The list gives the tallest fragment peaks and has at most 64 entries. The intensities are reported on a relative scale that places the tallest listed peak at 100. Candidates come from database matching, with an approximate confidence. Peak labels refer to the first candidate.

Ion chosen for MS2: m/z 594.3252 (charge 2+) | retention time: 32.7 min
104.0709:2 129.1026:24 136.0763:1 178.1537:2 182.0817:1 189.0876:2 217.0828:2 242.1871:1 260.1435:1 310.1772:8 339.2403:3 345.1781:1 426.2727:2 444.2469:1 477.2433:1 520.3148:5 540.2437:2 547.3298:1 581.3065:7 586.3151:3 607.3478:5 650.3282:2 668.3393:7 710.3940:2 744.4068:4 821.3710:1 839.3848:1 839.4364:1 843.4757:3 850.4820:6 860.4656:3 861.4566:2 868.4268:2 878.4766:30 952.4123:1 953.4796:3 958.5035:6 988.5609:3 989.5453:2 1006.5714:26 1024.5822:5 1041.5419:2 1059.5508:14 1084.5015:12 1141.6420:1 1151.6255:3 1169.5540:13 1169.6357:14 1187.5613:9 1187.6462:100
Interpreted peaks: y_1 (182.0817), y_2 (310.1772), y_4 (520.3148), y_5 (607.3478), y_6 (744.4068), y_7 (843.4757), y_8 (958.5035), y_9 (1059.5508), b_3 (345.1781), b_4 (444.2469), b_5 (581.3065), b_6 (668.3393), b_8 (878.4766), b_9 (1006.5714), y_9-18 (1041.5419), b_6-18 (650.3282), b_8-18 (860.4656), b_8-17 (861.4566), b_9-18 (988.5609), b_9-17 (989.5453), a_8 (850.4820), p (1187.6462), internal-PLK (339.2403), internal-SPLK (426.2727), Imm-Y (136.0763)
Sequence: KTDVHSPLKY, probability 0.99
Molecular formula: C54H86N14O16 | Monoisotopic mass: 1186.6346 Da | Explained intensity: 69% | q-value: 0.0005 | Taxon: Homo sapiens | Order not shown by the fragments: P7-L8

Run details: The sample was sourced from Homo sapiens. Conditions of this sample: strain: HCT116; material: colon cancer cells. Digestion enzyme: none used. The spectra were recorded on Orbitrap Fusion Lumos.